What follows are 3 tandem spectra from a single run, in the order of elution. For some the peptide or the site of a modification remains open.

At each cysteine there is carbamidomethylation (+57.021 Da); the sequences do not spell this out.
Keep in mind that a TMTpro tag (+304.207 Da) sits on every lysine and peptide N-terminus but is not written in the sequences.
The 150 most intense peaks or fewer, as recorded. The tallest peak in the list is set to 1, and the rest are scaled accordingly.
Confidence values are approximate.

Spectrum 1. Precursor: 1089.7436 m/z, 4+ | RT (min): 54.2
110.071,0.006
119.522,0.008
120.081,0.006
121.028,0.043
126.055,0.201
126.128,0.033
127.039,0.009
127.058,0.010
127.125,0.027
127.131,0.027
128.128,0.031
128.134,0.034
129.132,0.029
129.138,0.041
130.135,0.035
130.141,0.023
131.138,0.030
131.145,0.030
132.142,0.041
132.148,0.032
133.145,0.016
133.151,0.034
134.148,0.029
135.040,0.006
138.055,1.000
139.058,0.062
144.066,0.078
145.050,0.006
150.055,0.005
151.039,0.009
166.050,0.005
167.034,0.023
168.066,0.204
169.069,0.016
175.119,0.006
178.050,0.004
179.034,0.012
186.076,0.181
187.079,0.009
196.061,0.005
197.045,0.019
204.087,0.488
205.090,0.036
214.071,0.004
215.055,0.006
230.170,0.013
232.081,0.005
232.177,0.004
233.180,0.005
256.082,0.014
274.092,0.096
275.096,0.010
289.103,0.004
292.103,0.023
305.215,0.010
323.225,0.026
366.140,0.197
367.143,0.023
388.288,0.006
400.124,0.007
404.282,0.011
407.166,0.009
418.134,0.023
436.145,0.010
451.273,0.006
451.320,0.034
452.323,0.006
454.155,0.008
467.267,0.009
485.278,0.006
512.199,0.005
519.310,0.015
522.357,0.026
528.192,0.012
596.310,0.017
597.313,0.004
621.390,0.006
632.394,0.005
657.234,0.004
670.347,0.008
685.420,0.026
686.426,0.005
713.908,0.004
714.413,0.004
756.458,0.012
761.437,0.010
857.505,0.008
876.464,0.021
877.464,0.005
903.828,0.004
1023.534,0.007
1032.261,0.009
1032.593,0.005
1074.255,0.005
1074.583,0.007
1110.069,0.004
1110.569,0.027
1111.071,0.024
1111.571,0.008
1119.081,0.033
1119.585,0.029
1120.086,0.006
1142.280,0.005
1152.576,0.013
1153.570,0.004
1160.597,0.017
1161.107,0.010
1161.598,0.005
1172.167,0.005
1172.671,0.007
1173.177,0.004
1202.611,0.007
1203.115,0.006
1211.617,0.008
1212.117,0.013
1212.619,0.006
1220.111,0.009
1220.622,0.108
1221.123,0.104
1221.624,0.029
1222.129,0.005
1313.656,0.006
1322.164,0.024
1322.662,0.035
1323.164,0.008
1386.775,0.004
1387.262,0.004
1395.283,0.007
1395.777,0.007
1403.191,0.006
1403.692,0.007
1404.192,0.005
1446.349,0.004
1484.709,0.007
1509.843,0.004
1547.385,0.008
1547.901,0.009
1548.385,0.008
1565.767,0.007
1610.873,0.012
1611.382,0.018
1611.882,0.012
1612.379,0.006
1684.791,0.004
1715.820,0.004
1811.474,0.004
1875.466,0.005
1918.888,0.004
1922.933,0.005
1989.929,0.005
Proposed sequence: VDLEDFENNTAYAK with an N-glycan of about 2118 Da, composition not settled, taking the precursor as the M+1 isotope peak, probability 0.90
Fragment ions:
mz,ion
126.13,tag reporter
127.13,tag reporter
127.13,tag reporter
128.13,tag reporter
128.13,tag reporter
129.13,tag reporter
129.14,tag reporter
130.14,tag reporter
130.14,tag reporter
131.14,tag reporter
131.15,tag reporter
132.14,tag reporter
132.15,tag reporter
133.15,tag reporter
133.15,tag reporter
134.15,tag reporter
138.06,HexNAc fragment
139.06,HexNAc fragment isotope
144.07,HexNAc fragment
168.07,HexNAc-2H2O
169.07,HexNAc-2H2O isotope
186.08,HexNAc-H2O
187.08,HexNAc-H2O isotope
204.09,HexNAc
205.09,HexNAc isotope
305.22,intact tag
366.14,HexHexNAc
367.14,HexHexNAc isotope
404.28,b1
451.32,y1
452.32,y1 isotope
519.31,b2
522.36,y2
528.19,Hex2HexNAc
685.42,y3
686.43,y3 isotope
756.46,y4
761.44,b4
876.46,b5
877.46,b5 isotope
1119.08,Y0++
1119.59,Y0++ isotope
1120.09,Y0++ 2nd isotope
1152.58,b7
1153.57,b7 isotope
1220.62,Y1++
1221.12,Y1++ isotope
1221.62,Y1++ 2nd isotope
1222.13,Y1++ 3rd isotope
1322.16,Y2++
1322.66,Y2++ isotope
1323.16,Y2++ 2nd isotope

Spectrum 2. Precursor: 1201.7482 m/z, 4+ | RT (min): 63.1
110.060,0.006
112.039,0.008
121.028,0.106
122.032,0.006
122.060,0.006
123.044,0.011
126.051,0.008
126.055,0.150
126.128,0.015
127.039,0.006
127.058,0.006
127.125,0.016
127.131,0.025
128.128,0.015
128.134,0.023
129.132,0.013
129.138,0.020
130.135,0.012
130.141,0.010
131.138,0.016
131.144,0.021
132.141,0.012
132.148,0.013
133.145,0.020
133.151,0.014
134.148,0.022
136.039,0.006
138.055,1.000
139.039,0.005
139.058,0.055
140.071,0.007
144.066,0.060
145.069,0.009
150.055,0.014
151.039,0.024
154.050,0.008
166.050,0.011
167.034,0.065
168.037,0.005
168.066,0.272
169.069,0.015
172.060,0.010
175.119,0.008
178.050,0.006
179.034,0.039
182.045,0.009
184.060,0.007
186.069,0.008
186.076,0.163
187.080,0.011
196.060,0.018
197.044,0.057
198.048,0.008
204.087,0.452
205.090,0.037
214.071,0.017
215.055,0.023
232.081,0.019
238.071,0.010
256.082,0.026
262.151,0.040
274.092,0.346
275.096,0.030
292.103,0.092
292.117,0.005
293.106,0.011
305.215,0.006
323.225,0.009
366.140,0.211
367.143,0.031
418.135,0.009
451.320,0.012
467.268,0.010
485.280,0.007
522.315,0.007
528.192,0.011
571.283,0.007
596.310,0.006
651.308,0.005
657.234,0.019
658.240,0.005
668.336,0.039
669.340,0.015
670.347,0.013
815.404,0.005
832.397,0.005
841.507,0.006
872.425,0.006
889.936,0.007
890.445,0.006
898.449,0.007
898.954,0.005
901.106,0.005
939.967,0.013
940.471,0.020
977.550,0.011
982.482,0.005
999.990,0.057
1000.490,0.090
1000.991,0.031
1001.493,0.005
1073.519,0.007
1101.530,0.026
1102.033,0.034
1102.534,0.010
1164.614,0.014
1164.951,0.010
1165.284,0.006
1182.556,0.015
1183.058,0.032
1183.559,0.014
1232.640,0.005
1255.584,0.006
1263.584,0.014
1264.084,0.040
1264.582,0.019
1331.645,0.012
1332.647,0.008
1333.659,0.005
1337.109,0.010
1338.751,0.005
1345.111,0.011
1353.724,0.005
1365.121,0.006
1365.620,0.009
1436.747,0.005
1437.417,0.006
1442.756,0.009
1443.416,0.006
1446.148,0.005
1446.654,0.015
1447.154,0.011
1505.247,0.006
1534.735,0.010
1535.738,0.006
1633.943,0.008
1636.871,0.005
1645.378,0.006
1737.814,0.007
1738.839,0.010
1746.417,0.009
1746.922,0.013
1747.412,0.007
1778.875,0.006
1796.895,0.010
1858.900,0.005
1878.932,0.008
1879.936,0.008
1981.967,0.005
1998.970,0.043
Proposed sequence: FENQTGFPPPDSR, glycosylated (about 3008 Da of glycan, composition uncertain), probability 0.90
Fragment ions:
mz,ion
126.13,tag reporter
127.13,tag reporter
127.13,tag reporter
128.13,tag reporter
128.13,tag reporter
129.13,tag reporter
129.14,tag reporter
130.14,tag reporter
130.14,tag reporter
131.14,tag reporter
131.14,tag reporter
132.14,tag reporter
132.15,tag reporter
133.15,tag reporter
133.15,tag reporter
134.15,tag reporter
138.06,HexNAc fragment
139.06,HexNAc fragment isotope
144.07,HexNAc fragment
145.07,HexNAc fragment isotope
168.07,HexNAc-2H2O
169.07,HexNAc-2H2O isotope
186.08,HexNAc-H2O
187.08,HexNAc-H2O isotope
204.09,HexNAc
205.09,HexNAc isotope
262.15,y2
274.09,NeuAc-H2O
275.10,NeuAc-H2O isotope
292.10,NeuAc
293.11,NeuAc isotope
305.22,intact tag
366.14,HexHexNAc
367.14,HexHexNAc isotope
528.19,Hex2HexNAc
657.23,HexHexNAcNeuAc
658.24,HexHexNAcNeuAc isotope
668.34,y6
669.34,y6 isotope
670.35,y6 2nd isotope
999.99,Y1++
1000.49,Y1++ isotope
1000.99,Y1++ 2nd isotope
1001.49,Y1++ 3rd isotope
1101.53,y10
1102.53,y10 isotope
1182.56,Y3++
1183.06,Y3++ isotope
1183.56,Y3++ 2nd isotope
1263.58,Y4++
1264.08,Y4++ isotope
1264.58,Y4++ 2nd isotope
1998.97,Y1

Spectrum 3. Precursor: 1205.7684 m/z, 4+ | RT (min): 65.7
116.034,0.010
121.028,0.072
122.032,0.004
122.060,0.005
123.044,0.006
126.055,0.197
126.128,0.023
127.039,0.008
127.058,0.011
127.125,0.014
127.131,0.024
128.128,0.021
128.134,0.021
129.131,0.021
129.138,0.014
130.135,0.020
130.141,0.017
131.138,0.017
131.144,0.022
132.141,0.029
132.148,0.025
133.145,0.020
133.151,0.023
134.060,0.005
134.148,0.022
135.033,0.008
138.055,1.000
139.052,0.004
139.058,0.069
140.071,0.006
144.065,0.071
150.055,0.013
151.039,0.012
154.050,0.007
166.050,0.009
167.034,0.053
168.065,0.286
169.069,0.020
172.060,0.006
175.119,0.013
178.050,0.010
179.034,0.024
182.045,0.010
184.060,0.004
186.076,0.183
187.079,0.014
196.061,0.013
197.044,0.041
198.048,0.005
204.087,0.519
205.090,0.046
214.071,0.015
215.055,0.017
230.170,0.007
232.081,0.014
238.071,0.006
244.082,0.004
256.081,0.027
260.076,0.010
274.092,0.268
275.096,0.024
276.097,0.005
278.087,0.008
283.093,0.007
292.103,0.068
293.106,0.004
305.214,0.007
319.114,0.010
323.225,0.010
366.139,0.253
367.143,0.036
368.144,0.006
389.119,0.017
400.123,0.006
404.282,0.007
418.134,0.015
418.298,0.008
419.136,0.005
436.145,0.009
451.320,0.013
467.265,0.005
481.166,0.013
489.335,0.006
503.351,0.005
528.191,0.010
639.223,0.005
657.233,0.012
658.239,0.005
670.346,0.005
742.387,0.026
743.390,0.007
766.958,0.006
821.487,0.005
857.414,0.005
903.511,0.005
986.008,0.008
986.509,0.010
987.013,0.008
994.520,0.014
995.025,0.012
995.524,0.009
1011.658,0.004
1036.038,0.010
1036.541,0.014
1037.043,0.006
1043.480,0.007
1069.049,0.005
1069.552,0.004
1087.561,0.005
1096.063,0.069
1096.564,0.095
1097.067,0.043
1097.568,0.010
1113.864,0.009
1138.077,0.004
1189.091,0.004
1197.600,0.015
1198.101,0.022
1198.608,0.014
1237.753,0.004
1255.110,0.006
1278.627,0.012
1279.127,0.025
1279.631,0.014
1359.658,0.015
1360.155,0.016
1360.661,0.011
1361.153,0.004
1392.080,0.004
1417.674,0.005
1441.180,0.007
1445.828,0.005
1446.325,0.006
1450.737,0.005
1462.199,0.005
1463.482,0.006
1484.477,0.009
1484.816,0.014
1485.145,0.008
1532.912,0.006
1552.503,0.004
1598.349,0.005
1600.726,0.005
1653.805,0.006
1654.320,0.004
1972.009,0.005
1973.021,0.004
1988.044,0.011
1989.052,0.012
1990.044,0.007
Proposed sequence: unassigned

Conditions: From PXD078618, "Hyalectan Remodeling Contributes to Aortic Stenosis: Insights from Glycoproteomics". The sample originates from Homo sapiens. Experimental condition: material: aortic valve leaflet; extract: guanidine HCl extract, glycopeptide enriched (HILIC-Z); multiplexed groups: control valve, noncalcified and calcified regions of diseased valve, pooled reference. The protein sample was treated with trypsin for digestion. The spectra come from Orbitrap Ascend, and fragmentation was by HCD.